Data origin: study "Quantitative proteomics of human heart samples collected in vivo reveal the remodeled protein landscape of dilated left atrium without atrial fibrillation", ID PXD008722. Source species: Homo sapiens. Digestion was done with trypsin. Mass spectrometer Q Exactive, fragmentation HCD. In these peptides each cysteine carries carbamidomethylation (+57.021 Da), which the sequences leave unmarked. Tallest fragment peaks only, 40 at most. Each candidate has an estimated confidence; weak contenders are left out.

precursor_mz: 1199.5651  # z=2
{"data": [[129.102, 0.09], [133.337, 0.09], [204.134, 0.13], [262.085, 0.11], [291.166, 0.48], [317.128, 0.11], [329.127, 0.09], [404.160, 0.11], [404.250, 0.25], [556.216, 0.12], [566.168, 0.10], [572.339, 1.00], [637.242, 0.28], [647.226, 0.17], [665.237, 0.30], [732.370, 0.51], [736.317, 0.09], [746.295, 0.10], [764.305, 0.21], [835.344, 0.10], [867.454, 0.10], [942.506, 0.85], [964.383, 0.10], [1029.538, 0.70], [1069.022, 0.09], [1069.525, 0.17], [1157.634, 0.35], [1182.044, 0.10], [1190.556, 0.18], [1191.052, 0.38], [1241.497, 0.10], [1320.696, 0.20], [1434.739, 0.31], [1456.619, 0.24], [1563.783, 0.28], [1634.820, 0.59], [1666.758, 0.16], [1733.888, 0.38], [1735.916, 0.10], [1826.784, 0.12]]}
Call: CTSCGVVAENYKSPICPALSGK
Certainty: firm, 99%
Other contenders: none close
Modifications: only the fixed ones; Chemical formula: C100H164N28O34S3; Explained intensity: 95%; Bond coverage: 15 of 21; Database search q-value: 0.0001; Organism: Homo sapiens; Order not shown by the fragments: C1-T2, S3-G5, P14-I15, P17-A18, G21-K22
Peak assignments:
* 204.134 = y2
* 291.166 = y3
* 404.250 = y4
* 572.339 = y6
* 732.370 = y7
* 942.506 = y9
* 1029.538 = y10
* 1157.634 = y11
* 1320.696 = y12
* 1434.739 = y13
* 1563.783 = y14
* 1634.820 = y15
* 1733.888 = y16
* 867.454 = y16++
* 1069.022 = y20++
* 262.085 = b2
* 566.168 = b5
* 665.237 = b6
* 764.305 = b7
* 835.344 = b8
* 964.383 = b9
* 1241.497 = b11
* 1456.619 = b13
* 1666.758 = b15
* 1826.784 = b16
* 129.102 = y1-H2O
* 647.226 = b6-H2O
* 746.295 = b7-H2O
* 637.242 = a6
* 1190.556 = precursor-H2O++
* 1191.052 = precursor-NH3++
* 317.128 = int. CGV
* 329.127 = int. CPA
* 404.160 = int. SCGV
* 1069.525 = y20++ 13C